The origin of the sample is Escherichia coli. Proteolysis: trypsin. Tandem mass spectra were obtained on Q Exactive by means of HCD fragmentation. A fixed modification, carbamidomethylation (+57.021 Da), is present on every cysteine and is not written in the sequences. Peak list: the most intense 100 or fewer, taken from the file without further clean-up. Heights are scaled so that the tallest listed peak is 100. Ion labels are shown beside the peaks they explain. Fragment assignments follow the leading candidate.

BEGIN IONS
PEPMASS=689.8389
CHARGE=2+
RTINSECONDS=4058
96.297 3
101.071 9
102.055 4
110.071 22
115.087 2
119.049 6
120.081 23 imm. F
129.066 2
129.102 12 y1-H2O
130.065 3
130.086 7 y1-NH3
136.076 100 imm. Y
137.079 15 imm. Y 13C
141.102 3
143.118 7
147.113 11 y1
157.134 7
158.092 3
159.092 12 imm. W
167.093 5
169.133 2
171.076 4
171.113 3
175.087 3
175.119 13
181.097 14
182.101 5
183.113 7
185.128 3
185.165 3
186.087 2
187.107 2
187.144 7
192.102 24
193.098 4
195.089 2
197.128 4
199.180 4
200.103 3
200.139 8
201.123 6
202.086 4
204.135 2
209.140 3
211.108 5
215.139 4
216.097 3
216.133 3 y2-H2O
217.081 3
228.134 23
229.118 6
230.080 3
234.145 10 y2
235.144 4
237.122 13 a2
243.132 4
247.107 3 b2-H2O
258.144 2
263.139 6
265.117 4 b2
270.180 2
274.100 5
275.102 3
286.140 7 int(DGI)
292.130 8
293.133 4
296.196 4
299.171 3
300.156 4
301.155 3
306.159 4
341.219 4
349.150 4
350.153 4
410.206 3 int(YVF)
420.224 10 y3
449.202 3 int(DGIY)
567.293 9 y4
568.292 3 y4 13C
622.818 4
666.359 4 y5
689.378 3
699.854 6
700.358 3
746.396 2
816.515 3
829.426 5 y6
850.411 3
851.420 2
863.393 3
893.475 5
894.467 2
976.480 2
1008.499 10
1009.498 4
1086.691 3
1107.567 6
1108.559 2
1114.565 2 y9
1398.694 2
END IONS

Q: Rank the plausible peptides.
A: YTDGIYVFWSK, very strong, 99%
Looks chimeric with: INIIDTPGHVDFTIEVER, charge 3, m/z 690.03; its peaks: y1 175.119, b2 228.134, b3 341.219, y7 893.475, y8 1008.499, y9 1107.567, y12 1398.694